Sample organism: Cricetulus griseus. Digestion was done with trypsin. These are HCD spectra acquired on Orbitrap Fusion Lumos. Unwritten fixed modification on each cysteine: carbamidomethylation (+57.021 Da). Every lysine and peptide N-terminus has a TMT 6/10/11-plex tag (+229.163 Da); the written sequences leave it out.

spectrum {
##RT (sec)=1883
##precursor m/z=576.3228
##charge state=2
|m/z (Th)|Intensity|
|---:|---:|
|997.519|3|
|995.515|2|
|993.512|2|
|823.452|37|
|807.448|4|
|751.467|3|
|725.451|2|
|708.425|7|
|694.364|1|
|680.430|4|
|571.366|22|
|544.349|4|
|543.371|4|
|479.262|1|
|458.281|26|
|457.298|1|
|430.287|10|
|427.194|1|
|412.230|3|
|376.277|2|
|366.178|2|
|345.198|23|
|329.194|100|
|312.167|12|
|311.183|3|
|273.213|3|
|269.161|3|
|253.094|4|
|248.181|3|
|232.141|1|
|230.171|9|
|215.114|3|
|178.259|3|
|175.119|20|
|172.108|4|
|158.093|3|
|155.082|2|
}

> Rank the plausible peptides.
DIIHDPGR
Probability correct: 99%

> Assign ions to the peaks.
155.082: internal-PG, 158.093: y1-NH3, 175.119: y1, 215.114: y2-NH3, 230.171: intact tag, 232.141: y2, 253.094: internal-HD, 311.183: y3-H2O, 312.167: y3-NH3, 329.194: y3, 345.198: b1, 366.178: internal-IHD, 412.230: b5 2+, 427.194: y4-NH3, 430.287: a2, 458.281: b2, 479.262: internal-IIHD, 543.371: a3, 571.366: b3, 680.430: a4, 694.364: y6, 708.425: b4, 807.448: y7, 823.452: b5

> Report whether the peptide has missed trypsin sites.
It has none.

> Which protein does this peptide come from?
Large ribosomal subunit protein uL2 (Rpl8, A0A8C2QD22), residues 47 to 54; the same sequence is also encoded elsewhere (other genes: 1).